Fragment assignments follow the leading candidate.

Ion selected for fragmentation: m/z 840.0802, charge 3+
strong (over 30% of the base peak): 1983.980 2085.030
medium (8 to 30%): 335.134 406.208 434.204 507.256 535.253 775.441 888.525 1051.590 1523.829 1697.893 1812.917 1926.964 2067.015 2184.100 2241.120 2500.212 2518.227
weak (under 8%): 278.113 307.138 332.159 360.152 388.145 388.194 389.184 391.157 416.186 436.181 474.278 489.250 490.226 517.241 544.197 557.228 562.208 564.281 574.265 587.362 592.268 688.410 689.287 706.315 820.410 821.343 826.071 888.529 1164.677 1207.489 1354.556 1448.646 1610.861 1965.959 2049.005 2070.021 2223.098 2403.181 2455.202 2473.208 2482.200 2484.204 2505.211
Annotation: y4 (474.278); y5 (587.362); y6 (688.410); y7 (775.441); y8 (888.525); y9 (1051.590); y10 (1164.677); y13 (1523.829); y14 (1610.861); y15 (1697.893); y16 (1812.917); y17 (1926.964); y18 (1983.980); y19 (2085.030); y20 (2184.100); y21 (2241.120); b3 (278.113); b4 (335.134); b5 (434.204); b6 (535.253); b7 (592.268); b8 (706.315); b9 (821.343); b13 (1207.489); b14 (1354.556); y18-H2O (1965.959); y19-H2O (2067.015); y21-H2O (2223.098); b6-H2O (517.241); b7-H2O (574.265); b8-NH3 (689.287); a4 (307.138); a5 (406.208); a6 (507.256); a7 (564.281); parent (2518.227); internal-TGND (388.145)
Peptide: GGYGVTGNDSSPDFLYLSTIGNKR (secure)
Calculated monoisotopic mass: 2517.2136 Da
Share of listed intensity explained: 88%
Bonds covered: 17 of 23
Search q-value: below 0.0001
Residues whose order the peaks leave open: G1-Y3, P12-D13, G21-R24

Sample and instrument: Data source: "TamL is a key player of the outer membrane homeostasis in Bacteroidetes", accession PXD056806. Sample species: Flavobacterium johnsoniae. Peptides were generated by digestion with trypsin. The instrument was timsTOF Pro.